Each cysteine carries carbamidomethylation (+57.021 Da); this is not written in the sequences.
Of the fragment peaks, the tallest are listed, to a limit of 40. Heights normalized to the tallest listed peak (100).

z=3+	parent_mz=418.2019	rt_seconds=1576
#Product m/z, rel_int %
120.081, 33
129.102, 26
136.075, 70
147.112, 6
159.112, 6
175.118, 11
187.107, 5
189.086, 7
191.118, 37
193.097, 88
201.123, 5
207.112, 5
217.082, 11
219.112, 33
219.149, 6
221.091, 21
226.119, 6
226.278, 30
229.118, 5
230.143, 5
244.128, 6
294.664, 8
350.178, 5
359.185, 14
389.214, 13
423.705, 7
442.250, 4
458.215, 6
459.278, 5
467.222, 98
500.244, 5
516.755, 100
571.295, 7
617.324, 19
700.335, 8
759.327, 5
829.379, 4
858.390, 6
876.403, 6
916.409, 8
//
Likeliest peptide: GYVSEEEAGRR
Confidence: 0.99
Calculated mass: 1251.5844 Da | Error: -0.4 ppm | Bonds covered: 7 of 10 | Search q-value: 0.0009 | From protein: Protochlorophyllide reductase, chloroplastic (PORA, Q39617) | Location: 332-342 | Measured neutral mass: 1251.584 Da | Order not shown by the fragments: G1-Y2, A8-R10
Peak labels: 516.76 is y(9)^2; 467.22 is y(8)^2; 193.10 is a(2); 136.08 is immonium Y; 221.09 is b(2); 359.19 is y(6)^2; 175.12 is y(1); 217.08 is int(SE); 294.66 is y(5)^2; 700.34 is y(6)-NH3; 916.41 is y(8)-NH3; 571.30 is y(5)-NH3; 189.09 is int(SE-CO); 423.71 is y(7)^2; 159.11 is int(VS-CO); 458.22 is y(8)-H2O^2; 459.28 is y(4); 187.11 is int(VS); 230.14 is y(4)^2; 350.18 is y(6)-H2O^2; 829.38 is y(7)-NH3; 442.25 is y(4)-NH3

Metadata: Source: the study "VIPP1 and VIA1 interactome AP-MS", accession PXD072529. Species in the dataset: Synechocystis sp. PCC 6803 and Chlamydomonas reinhardtii. Conditions of this sample: extract: co-immunoprecipitation eluate, in-gel trypsin digest. Proteolytic enzyme: trypsin. Fragment ions were generated by HCD.